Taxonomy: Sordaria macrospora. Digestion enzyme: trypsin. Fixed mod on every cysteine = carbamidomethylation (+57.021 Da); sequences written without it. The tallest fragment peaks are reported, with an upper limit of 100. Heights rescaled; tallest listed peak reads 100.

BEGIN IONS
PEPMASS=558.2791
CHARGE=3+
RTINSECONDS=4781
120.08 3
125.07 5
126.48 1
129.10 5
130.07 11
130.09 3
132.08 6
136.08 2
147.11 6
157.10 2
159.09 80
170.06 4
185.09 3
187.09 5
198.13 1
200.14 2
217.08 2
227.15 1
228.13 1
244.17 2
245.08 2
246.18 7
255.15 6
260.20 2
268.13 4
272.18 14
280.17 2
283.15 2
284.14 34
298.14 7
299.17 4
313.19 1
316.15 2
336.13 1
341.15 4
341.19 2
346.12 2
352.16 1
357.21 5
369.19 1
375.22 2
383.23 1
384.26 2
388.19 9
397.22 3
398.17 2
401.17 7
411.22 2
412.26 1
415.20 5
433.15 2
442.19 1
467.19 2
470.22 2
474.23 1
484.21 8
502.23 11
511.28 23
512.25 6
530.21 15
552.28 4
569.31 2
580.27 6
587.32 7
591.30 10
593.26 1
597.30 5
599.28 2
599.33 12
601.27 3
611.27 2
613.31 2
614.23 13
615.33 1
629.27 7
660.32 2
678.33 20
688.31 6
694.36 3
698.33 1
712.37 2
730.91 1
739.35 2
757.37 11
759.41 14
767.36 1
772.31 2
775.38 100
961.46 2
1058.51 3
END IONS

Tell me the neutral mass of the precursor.
1671.815 Da, from (m/z − 1.00728) × 3.

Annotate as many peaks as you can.
147.11 [y1 +K], 246.18 [y2 +V], 375.22 [y3 +E], 591.30 [y5 +TD], 678.33 [y6 +S], 775.38 [y7 +P], 388.19 [y7^2], 961.46 [y8 +W], 1058.51 [y9 +P], 415.20 [b3 +WLD], 502.23 [b4 +S], 712.37 [b6 +IP], 129.10 [y1-18], 130.09 [y1-17], 357.21 [y3-18], 660.32 [y6-18], 757.37 [y7-18], 484.21 [b4-18], 597.30 [b5-18], 694.36 [b6-18], 272.18 [a2], 474.23 [a4], 552.28 [parent-18^3], 157.10 [internal-PS-28], 185.09 [internal-PS], 217.08 [internal-TD], 245.08 [internal-DE], 284.14 [internal-PW], 298.14 [internal-LDS-18], 316.15 [internal-LDS], 346.12 [internal-TDE], 397.22 [internal-IPW], 401.17 [internal-PSTD], 530.21 [internal-PSTDE], 629.27 [internal-PSTDEV], 159.09 [immonium W]

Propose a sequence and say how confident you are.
{"WLDSIPWPSTDEVK": "99%"}

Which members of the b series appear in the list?
b3, b4 and b6.

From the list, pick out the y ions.
y1, y2, y3, y5, y6, y7, y8 and y9.

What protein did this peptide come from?
2',3'-cyclic-nucleotide 3'-phosphodiesterase (SMACR_03260, A0A8S9A1P6), residues 70 to 83.

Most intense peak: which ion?
The peak at m/z 775.38 comes from y7, that is, the last 7 residues (PSTDEVK), charge 1+.